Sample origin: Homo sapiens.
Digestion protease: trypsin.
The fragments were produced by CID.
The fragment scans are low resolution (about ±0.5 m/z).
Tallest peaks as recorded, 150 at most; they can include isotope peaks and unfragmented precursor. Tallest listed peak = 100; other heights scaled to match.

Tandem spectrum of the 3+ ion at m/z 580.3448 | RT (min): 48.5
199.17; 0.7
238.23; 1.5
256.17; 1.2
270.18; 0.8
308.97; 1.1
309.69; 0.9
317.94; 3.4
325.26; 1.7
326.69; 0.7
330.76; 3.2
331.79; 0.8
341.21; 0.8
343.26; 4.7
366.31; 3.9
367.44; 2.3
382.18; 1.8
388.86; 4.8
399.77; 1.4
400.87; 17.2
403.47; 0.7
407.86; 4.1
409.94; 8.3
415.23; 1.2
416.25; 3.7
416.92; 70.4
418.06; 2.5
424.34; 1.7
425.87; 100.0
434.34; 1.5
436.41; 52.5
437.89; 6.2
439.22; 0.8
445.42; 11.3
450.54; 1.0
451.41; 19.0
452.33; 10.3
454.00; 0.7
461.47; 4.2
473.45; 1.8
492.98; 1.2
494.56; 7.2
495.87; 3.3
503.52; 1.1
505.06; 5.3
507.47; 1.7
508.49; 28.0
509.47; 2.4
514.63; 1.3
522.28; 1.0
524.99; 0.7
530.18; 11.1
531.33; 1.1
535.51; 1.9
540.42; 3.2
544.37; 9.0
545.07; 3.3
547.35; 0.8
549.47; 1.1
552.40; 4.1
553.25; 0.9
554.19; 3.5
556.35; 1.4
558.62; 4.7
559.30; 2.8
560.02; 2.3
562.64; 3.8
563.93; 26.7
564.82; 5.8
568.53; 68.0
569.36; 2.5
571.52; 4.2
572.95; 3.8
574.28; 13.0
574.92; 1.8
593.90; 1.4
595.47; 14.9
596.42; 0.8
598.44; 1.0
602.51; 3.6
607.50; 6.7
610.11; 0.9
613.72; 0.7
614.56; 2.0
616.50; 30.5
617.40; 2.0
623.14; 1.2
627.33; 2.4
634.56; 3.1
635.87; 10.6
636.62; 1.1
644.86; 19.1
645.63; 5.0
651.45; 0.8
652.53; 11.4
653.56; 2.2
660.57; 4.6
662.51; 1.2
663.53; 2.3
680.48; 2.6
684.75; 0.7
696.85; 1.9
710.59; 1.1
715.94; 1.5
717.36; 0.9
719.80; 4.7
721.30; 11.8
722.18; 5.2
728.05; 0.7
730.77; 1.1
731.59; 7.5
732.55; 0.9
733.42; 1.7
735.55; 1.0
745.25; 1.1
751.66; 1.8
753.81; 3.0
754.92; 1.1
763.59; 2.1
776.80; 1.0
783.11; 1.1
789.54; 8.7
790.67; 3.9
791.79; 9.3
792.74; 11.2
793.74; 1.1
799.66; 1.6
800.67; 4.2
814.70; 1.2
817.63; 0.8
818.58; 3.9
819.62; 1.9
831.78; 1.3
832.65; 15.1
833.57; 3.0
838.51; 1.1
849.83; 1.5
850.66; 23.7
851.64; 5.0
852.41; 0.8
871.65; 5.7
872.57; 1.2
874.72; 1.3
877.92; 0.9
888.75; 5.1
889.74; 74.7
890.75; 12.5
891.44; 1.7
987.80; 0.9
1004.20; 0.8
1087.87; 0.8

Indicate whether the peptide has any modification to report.
Yes. Mods: a TMTpro tag on the N-terminus and a TMTpro tag on K12.

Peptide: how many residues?
Its length is 12 residues.

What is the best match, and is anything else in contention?
[TMTpro]-ELLASAPTGSGK[TMTpro]
Match confidence: 99%

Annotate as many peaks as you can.
409.94: b5(2+)
416.92: y6-H2O(2+)
425.87: y6(2+)
436.41: b6-H2O(2+)
445.42: b6(2+)
451.41: y1
461.47: y7(2+)
505.06: y8(2+)
508.49: y2
509.47: y2 13C
540.42: y9(2+)
544.37: b8(2+)
563.93: b9-H2O(2+)
572.95: b9(2+)
595.47: y3
596.42: y3 13C
616.50: b10(2+)
634.56: y4-H2O
652.53: y4
660.57: b3
731.59: b4
732.55: b4 13C
800.67: b5-H2O
818.58: b5
819.62: b5 13C
832.65: y6-H2O
850.66: y6
851.64: y6 13C
871.65: b6-H2O
872.57: b6-H2O 13C
889.74: b6
890.75: b6 13C

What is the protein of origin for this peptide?
Probable ATP-dependent RNA helicase DDX52 (DDX52, Q9Y2R4), residues 204 to 215.

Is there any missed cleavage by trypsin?
Zero missed sites.

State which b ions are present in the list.
b3, b4, b5, b6, b8, b9 and b10.